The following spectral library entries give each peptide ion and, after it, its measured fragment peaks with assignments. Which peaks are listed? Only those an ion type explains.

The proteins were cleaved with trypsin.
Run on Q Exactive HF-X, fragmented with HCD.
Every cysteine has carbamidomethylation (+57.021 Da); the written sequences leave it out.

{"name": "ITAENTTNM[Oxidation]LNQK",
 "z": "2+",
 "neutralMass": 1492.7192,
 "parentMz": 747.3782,
 "masses": [129.104, 130.088, 145.099, 147.115, 155.084, 173.095, 187.147, 197.132, 201.091, 215.142, 216.102, 258.149, 268.169, 275.176, 286.180, 302.139, 315.135, 372.198, 387.230, 389.221, 415.227, 416.184, 502.305, 531.264, 613.287, 631.801, 649.341, 713.356, 738.371, 738.866, 763.388, 800.436, 864.438, 901.485, 965.485, 1015.535, 1079.534, 1144.582, 1190.568, 1191.554, 1208.575, 1215.613, 1279.614],
 "heights": [4982, 1156, 1825, 4200, 2052, 3348, 8478, 9798, 4315, 8524, 1267, 2212, 10000, 3802, 1889, 2770, 2112, 1217, 1787, 7759, 2592, 1897, 2839, 1118, 1306, 2073, 2133, 2068, 3304, 3744, 4038, 2171, 8199, 2067, 6920, 1587, 9345, 1590, 1104, 1586, 3549, 1051, 6187],
 "annotation": ["y1-H2O", "y1-NH3", "int TA-CO", "y1", "int TA-H2O", "int TA", "a2", "b2-H2O", "int AE", "b2", "int NT", "y2-NH3", "b3-H2O", "y2", "b3", "int TAE", "int AEN", "y3-NH3", "a4", "y3", "b4", "int TAEN", "y4", "y9-H2O^2", "b6-NH3", "y11-NH3^2", "y5", "b7-H2O", "prec-H2O^2", "prec-NH3^2", "y6", "y7-CH4SO", "y7", "y8-CH4SO", "y8", "y9-CH4SO", "y9", "y10-CH4SO", "y10-H2O", "y10-NH3", "y10", "y11-CH4SO", "y11"]}
Probability: 0.99